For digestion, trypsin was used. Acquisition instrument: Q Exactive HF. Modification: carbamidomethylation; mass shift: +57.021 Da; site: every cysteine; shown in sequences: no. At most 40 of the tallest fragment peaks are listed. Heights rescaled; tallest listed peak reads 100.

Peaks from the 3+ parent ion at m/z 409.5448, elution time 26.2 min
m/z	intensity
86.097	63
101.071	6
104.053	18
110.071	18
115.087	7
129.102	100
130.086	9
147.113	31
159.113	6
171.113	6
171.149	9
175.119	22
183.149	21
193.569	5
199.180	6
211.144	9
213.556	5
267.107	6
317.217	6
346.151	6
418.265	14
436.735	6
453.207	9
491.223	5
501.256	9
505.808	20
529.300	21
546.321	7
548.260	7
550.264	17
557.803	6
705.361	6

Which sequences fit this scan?
1) SVHEPMQTGIK (firm, 99%)

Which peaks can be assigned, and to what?
* 86.097 = L/I immonium
* 101.071 = Q immonium
* 104.053 = M immonium
* 110.071 = H immonium
* 129.102 = y_1-H2O
* 130.086 = y_1-NH3
* 147.113 = y_1
* 159.113 = y_3++
* 171.113 = int(GI)
* 267.107 = int(HE)
* 317.217 = y_3
* 418.265 = y_4
* 453.207 = b_4
* 529.300 = y_5-NH3
* 546.321 = y_5
* 550.264 = b_5

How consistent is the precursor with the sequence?
Calculation gives m/z 409.5448, hence an error of +0.1 ppm.

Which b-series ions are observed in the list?
b4 and b5.